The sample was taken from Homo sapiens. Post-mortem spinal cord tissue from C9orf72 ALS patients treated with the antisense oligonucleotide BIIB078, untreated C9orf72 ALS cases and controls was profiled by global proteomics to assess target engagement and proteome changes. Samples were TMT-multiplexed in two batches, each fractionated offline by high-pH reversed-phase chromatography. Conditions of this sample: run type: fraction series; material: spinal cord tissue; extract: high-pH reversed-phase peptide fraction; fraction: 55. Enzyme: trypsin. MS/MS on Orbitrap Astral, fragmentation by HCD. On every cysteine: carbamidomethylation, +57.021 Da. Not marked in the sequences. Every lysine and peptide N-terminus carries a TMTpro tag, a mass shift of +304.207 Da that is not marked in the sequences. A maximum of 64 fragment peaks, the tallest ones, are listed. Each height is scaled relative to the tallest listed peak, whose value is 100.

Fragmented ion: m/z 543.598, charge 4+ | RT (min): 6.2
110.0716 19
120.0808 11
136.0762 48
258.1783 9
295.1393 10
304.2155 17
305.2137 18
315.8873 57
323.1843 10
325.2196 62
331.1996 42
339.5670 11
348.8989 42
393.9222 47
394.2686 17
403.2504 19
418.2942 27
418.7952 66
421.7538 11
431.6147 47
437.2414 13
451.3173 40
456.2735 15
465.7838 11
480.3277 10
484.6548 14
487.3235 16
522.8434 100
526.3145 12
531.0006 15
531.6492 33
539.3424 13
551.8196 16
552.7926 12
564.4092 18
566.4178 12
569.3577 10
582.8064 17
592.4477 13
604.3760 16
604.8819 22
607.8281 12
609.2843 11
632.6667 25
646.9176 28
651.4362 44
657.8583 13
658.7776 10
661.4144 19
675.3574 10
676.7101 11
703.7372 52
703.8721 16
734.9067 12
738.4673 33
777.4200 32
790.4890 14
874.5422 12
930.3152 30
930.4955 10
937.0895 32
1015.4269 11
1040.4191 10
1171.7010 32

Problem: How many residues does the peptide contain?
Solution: Residue count: 11.

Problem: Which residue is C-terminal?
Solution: Lysine (K)

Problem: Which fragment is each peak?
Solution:
y1 +K: 451.3173
y2 +L: 564.4092
y3 +S: 651.4362
y4 +S: 738.4673
b2(2+) +KV: 418.7952
b3(2+) +H: 487.3235
b3(3+): 325.2196
b4(2+) +A: 522.8434
b4(3+): 348.8989
b5(2+) +Y: 604.3760
b5(3+): 403.2504
parent-NH3(4+): 539.3424
imm(H): 110.0716
imm(Y): 136.0762
tag ion: 305.2137
b5(2+) M+1: 604.8819

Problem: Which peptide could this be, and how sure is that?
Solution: KVHAYIISSLK
ID confidence: confident, 99%

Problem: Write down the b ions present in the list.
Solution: b2, b3, b4 and b5.

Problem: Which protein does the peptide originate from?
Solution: EH domain-containing protein 3 (EHD3, Q9NZN3), residues 305 to 315 (shared; other genes: 1).

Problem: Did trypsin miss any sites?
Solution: 1, located after K1.

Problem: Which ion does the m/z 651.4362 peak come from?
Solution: At m/z 651.4362 the ion is y3, which denotes the last 3 residues (SLK), charge 1+.